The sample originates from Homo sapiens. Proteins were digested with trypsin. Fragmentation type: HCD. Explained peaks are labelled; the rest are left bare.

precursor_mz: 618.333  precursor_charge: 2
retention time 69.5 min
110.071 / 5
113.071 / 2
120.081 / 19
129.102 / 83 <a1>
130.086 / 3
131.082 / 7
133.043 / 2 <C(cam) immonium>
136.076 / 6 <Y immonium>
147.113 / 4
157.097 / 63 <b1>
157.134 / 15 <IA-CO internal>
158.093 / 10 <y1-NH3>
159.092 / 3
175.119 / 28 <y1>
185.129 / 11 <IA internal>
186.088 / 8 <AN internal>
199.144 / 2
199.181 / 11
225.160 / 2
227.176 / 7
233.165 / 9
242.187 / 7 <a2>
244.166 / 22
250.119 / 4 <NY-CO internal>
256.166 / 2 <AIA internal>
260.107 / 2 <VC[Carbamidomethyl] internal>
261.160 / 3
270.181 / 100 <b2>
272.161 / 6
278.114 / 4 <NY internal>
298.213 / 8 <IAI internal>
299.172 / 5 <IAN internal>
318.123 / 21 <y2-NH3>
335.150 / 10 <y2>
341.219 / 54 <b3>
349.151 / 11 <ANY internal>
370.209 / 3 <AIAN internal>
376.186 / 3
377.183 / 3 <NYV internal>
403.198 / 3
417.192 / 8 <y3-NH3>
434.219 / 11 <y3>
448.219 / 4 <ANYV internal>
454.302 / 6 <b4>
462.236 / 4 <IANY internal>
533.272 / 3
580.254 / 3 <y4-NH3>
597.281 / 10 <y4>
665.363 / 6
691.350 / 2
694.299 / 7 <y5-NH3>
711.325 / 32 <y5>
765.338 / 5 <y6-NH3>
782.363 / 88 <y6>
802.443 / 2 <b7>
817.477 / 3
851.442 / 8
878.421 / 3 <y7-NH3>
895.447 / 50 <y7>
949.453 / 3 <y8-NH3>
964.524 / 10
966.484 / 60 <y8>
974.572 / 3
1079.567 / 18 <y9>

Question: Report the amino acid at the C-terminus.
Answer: R = arginine.

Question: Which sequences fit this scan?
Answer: [Carbamyl]-IIAIANYVC[Carbamidomethyl]R, 99%

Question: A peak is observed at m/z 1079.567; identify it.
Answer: That peak, m/z 1079.567, is y9: the last 9 residues (IAIANYVCR), charge 1+.